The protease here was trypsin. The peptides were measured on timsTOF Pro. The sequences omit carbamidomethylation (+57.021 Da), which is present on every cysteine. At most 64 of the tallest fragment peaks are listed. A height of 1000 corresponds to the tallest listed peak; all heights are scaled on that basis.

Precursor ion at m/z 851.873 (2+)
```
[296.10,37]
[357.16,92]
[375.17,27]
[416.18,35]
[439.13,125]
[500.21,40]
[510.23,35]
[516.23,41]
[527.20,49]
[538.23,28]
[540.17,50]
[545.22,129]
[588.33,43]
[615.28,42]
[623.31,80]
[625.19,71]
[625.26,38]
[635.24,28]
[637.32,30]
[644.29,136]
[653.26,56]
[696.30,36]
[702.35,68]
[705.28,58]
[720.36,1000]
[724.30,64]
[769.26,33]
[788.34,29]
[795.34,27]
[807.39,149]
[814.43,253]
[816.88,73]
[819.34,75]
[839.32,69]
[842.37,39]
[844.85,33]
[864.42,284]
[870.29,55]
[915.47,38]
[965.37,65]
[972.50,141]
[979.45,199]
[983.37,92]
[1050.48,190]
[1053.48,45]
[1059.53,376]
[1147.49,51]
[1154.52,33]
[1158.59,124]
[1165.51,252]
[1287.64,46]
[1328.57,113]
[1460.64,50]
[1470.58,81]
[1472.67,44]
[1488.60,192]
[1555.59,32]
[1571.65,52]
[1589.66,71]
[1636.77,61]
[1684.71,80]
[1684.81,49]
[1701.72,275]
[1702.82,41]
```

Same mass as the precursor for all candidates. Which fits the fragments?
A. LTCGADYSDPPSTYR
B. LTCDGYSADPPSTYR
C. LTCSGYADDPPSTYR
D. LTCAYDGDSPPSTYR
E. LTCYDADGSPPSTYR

E, that is, LTCYDADGSPPSTYR.

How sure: very high
Ion assignments: y6 at 720.36, y8 at 864.42, y11 at 1165.51, y9 at 979.45, y13 at 1488.60, y10 at 1050.48, y7 at 807.39, int. CYD at 439.13, y12 at 1328.57, b9 at 983.37, b3-H2O at 357.16, y13-H2O at 1470.58, y5 at 623.31, y14 at 1589.66, b7 at 839.32, y6-H2O at 702.35, b9-H2O at 965.37, b6 at 724.30, b5 at 653.26, y14-H2O at 1571.65, y11-H2O at 1147.49, int. TCYD at 540.17, a5 at 625.26, a6 at 696.30, a4 at 510.23, b4 at 538.23, b3 at 375.17, y14++ at 795.34